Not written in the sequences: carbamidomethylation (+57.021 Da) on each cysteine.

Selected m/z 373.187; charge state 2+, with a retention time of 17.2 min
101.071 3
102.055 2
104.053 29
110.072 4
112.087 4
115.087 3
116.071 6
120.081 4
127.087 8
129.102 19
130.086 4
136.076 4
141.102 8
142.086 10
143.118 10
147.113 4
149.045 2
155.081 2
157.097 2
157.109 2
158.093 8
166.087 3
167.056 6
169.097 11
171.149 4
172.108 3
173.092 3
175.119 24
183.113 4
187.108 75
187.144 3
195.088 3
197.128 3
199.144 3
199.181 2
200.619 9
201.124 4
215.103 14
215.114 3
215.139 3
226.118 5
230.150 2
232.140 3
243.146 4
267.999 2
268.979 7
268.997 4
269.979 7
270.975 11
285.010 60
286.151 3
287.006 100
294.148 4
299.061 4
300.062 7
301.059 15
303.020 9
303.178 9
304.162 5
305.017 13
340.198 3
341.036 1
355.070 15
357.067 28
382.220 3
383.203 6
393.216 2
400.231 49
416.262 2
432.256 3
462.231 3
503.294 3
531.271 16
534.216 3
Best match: DVMPAGR (0.98)
PTMs: none
Monoisotopic mass: 744.3589 Da
Backbone bonds with an ion: 5 of 6
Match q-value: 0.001
Residues the ladder does not order: D1-V2
Matched peaks: 187.108 (a2); 400.231 (y4); 104.053 (imm(M)); 175.119 (y1); 531.271 (y5); 215.103 (b2); 303.178 (y3); 200.619 (y4 2+); 158.093 (y1-NH3); 383.203 (y4-NH3); 226.118 (internal PAG); 112.087 (imm(R-NH3)); 215.114 (y2-NH3); 382.220 (y4-H2O); 232.140 (y2); 286.151 (y3-NH3); 157.109 (y1-H2O)

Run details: The proteins underwent trypsin digestion. Instrument: Q Exactive.